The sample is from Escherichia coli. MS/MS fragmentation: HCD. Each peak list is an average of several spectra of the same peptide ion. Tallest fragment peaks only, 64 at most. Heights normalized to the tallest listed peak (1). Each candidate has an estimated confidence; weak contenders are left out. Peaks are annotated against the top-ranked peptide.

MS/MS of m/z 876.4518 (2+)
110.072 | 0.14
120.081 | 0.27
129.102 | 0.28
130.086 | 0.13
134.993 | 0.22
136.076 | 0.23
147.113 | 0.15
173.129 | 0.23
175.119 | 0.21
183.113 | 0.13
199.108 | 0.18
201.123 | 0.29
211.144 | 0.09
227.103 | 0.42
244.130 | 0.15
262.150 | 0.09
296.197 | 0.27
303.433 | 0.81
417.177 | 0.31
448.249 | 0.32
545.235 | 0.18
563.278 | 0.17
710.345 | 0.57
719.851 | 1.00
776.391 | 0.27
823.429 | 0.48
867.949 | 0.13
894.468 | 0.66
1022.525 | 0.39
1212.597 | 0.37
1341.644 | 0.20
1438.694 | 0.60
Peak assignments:
imm F 120.081
a2 173.129
y1 175.119
b2-H2O 183.113
int PE-CO 199.108
b2 201.123
int LP 211.144
int PE 227.103
y2 262.150
b3-H2O 296.197
int PEW(kyn) 417.177
y4 448.249
int PEW(kyn)Q 545.235
y5 563.278
y6 710.345
y12(2+) 719.851
y13(2+) 776.391
y7 823.429
y8 894.468
y9 1022.525
y10 1212.597
y11 1341.644
y12 1438.694
Suggested sequence: LSLPEW(kyn)QAIFDSVSR
Confidence: almost certain
Other contenders: none
Backbone bonds with an ion: 12 of 14